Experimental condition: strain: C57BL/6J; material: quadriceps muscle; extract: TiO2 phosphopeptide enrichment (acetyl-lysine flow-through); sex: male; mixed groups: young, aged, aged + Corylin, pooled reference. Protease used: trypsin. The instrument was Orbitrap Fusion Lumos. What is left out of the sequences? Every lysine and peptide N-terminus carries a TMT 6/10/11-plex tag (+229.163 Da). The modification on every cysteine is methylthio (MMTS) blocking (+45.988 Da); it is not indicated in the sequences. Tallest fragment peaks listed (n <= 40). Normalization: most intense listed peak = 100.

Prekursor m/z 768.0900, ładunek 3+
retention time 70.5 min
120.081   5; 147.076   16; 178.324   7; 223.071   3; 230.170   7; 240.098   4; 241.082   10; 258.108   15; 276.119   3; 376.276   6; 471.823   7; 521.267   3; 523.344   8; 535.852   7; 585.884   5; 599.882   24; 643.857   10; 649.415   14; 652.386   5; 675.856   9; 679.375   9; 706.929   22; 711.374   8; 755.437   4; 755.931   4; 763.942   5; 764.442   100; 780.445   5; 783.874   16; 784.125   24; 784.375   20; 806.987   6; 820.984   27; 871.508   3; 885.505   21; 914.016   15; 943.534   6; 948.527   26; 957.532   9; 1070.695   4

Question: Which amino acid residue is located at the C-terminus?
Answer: Glutamine (Q).

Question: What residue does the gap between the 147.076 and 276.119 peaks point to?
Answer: A residue mass of 129.043, that of glutamate (E), matches the observed gap of 129.043.

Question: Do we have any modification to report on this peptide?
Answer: No, none.

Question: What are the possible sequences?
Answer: IKLEQQVDDLEGSLEQ
Probability: 0.99

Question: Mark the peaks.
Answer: 147.076 (y1), 230.170 (cleaved tag), 258.108 (y2-H2O), 276.119 (y2), 471.823 (b4++), 535.852 (b5++), 599.882 (b6++), 649.415 (b7++), 706.929 (b8++), 755.437 (b9-H2O++), 755.931 (b9-NH3++), 764.442 (b9++), 820.984 (b10++), 885.505 (b11++), 914.016 (b12++), 948.527 (b13-H2O++), 957.532 (b13++), 1070.695 (b5)

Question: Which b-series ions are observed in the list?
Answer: b4, b5, b6, b7, b8, b9, b10, b11, b12 and b13.

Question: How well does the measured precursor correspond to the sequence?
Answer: Calculated m/z 768.0896 implies an error of +0.5 ppm.